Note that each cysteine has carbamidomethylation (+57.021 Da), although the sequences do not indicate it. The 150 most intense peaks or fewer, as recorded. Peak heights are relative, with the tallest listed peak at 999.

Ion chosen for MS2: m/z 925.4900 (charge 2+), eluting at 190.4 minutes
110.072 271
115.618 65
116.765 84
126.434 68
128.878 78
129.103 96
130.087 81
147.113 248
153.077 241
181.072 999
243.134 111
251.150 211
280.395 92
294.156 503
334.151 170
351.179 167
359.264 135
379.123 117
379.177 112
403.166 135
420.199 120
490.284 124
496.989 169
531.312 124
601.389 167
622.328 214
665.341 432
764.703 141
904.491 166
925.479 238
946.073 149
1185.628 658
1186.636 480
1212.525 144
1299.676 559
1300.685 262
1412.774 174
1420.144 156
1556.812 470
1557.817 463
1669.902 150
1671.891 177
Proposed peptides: {"(+43.01)-HIGSINPNCNVLEVIK": "fairly confident"}
Modified residues: carbamylation on the N-terminus | Formula: C79H132N24O25S | Calculated monoisotopic mass: 1848.9516 Da | Taxon: Homo sapiens | Neutral mass: 1848.965 Da
Explained peaks:
y1 147.11
y3 359.26
y5 601.39
y10 1185.63
y11 1299.68
y12 1412.77
y14 1556.81
y15 1669.90
b1 181.07
b2 294.16
b3 351.18
b6 665.34
y1-H2O 129.10
y1-NH3 130.09
b4-H2O 420.20
a1 153.08
prec++ 925.48
int LE 243.13
Imm-H 110.07
y10 13C 1186.64
y11 13C 1300.69
y14 13C 1557.82

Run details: Organism of origin: Homo sapiens. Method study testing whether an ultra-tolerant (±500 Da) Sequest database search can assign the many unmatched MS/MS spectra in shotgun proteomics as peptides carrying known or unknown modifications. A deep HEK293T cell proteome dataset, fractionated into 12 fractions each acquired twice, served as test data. Conditions of this sample: strain: HEK293T; material: cells; method: Q Exactive, data-dependent MS/MS. Digest: trypsin. Fragmentation = HCD.